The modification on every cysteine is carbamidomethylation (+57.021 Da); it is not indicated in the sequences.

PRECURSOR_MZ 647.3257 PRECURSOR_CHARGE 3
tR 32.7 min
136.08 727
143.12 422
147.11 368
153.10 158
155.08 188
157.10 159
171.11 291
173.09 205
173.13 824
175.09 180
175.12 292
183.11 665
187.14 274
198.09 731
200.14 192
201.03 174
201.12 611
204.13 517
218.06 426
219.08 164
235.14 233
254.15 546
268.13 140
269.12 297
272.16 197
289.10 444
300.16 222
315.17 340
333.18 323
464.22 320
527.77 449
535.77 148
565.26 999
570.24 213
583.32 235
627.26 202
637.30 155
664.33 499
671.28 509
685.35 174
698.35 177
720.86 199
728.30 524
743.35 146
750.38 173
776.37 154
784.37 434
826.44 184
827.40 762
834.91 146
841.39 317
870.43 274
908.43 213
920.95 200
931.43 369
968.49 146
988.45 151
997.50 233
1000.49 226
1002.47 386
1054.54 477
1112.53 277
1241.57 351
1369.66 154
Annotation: nothing assigned
Putative IDs: no confident match
Precursor neutral mass: 1938.955 Da

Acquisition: The protease used was trypsin. Ion dissociation was performed by HCD.